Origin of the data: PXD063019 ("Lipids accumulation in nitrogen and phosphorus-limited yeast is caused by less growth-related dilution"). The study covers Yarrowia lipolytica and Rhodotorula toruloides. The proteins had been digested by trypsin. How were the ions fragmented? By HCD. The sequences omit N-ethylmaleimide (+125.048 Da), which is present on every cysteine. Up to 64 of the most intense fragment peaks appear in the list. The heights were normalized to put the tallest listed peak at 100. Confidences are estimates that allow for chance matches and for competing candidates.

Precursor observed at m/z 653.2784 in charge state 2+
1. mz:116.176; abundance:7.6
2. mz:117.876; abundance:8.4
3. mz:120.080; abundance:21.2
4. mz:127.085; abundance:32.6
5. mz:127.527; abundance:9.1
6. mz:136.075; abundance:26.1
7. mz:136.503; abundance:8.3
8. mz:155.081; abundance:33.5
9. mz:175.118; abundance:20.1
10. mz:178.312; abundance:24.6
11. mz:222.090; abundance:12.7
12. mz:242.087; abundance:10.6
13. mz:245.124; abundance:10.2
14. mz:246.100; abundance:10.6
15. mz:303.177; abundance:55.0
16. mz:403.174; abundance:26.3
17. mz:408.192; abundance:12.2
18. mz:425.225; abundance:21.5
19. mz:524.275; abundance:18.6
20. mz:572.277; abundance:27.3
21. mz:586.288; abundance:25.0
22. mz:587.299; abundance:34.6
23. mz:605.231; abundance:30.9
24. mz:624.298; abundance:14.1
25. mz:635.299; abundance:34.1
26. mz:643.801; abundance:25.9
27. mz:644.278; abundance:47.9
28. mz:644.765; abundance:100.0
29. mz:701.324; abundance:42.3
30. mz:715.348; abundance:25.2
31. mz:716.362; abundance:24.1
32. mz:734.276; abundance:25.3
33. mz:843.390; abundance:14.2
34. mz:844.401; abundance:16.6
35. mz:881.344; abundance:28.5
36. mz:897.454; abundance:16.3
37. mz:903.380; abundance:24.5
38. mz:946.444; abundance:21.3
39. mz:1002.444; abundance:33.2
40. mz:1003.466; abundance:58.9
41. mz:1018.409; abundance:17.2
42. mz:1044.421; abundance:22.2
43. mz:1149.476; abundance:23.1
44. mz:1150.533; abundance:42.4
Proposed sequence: RMDSDEFYSR
Assignment confidence: 99%
Modified residues: none; Formula: C54H80N16O20S; Cleavages seen: 6 of 9; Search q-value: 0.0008; Measured neutral mass: 1304.542 Da
Peak identities: y(1) 175.118, y(4) 572.277, y(5) 701.324, y(7) 903.380, y(8) 1018.409, b(3) 403.174, b(5) 605.231, b(6) 734.276, b(7) 881.344, y(2)-NH3 245.124, y(3)-NH3 408.192, prec-H2O^2 644.278, prec-NH3^2 644.765, immonium F 120.080, immonium Y 136.075